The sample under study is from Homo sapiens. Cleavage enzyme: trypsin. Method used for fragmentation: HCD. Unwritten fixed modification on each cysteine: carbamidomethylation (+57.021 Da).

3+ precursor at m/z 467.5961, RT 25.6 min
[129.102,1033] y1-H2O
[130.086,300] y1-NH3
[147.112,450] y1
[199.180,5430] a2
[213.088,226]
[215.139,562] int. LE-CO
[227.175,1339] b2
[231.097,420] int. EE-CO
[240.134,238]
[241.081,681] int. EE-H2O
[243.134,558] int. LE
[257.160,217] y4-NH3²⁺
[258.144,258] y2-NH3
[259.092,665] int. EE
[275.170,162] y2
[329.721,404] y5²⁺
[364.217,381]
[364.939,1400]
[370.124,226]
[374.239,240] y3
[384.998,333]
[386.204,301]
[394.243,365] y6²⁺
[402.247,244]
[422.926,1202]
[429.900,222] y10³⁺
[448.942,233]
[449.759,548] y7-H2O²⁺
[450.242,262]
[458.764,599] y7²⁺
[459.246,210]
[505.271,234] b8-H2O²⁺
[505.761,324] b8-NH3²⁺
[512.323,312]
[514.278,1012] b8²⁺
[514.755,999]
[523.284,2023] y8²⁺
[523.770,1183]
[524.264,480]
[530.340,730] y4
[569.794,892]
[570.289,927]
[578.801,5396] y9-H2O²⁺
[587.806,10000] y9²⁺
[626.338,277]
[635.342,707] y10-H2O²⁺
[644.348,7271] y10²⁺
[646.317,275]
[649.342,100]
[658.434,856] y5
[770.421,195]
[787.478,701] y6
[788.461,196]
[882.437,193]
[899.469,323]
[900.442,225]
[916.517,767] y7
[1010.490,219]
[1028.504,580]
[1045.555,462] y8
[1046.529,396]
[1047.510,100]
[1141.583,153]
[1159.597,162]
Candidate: LLEEEEKRVQK
Confidence: 0.99
Modified residues: none; Calculated monoisotopic mass: 1399.7671 Da; Precursor error: -0.4 ppm; Cleavages seen: 10 of 10; Residues the ladder does not order: none